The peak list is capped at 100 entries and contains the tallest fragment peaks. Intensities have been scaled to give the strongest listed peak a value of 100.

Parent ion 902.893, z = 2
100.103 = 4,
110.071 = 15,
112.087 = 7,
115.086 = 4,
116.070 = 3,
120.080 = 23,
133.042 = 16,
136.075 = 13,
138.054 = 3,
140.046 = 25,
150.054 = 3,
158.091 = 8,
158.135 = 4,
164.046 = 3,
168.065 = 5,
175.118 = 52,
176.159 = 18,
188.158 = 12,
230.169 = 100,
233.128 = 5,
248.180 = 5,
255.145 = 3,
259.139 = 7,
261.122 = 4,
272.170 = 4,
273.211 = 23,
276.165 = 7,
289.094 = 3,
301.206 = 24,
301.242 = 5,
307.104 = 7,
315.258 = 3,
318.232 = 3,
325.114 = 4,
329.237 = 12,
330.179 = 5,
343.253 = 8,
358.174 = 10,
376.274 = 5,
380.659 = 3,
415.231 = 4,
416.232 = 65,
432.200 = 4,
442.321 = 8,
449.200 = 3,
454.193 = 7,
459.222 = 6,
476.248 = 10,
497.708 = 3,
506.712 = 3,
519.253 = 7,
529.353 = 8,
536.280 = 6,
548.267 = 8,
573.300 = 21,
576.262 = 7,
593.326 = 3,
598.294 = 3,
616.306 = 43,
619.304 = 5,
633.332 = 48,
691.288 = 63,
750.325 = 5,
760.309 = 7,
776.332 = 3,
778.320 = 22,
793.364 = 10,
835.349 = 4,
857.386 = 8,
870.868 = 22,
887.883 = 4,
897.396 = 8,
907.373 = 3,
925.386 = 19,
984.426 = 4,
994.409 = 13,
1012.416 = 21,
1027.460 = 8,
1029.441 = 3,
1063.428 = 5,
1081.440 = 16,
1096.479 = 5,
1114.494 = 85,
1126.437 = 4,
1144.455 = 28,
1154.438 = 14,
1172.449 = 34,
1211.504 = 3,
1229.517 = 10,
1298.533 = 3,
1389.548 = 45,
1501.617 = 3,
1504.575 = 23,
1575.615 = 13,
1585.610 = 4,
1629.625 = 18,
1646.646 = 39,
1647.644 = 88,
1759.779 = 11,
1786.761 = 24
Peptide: [TMT6plex]-ADC[Carbamidomethyl]DSFSC[Carbamidomethyl]PPYTR
Est. probability: 99%
Modified residues: a TMT 6/10/11-plex tag on the N-terminus, carbamidomethylation on C3 and carbamidomethylation on C8
Chemical formula: C73[13C]4H114N19[15N]O26S2
Backbone bonds with an ion: 11 of 12
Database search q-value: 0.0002
Source protein: Uncharacterized protein (NEMVEDRAFT_v1g188642, A7SDW7)
Protein's organism: Nematostella vectensis
Observed mass: 1803.771 Da
Stretches of unproven order: P10-Y11
Peak labels:
112.09,imm. R-NH3
120.08,imm. F
133.04,imm. C(cam)
136.08,imm. Y
158.09,y1-NH3
175.12,y1
230.17,cleaved tag
233.13,int. PY-CO
259.14,y2-NH3
261.12,int. PY
273.21,a1
276.17,y2
301.21,b1
358.17,int. PPY
416.23,b2
459.22,int. PPYT
519.25,y4-NH3
536.28,y4
548.27,a3
576.26,b3
616.31,y5-NH3
633.33,y5
691.29,b4
750.33,a5
760.31,b5-H2O
776.33,y6-NH3
778.32,b5
793.36,y6
897.40,a6
907.37,b6-H2O
925.39,b6
984.43,a7
994.41,b7-H2O
1012.42,b7
1027.46,y8
1096.48,y9-H2O
1114.49,y9
1144.46,a8
1154.44,b8-H2O
1172.45,b8
1211.50,y10-H2O
1229.52,y10
1389.55,y11
1504.58,y12

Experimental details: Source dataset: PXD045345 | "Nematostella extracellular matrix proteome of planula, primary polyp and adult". The sample was taken from Nematostella vectensis. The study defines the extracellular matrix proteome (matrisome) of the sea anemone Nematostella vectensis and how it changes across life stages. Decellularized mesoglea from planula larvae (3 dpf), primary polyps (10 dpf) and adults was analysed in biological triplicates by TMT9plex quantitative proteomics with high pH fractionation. Recorded for this sample: material: decellularized mesoglea (extracellular matrix). Digestion enzyme: trypsin. Analysis was carried out on Q Exactive.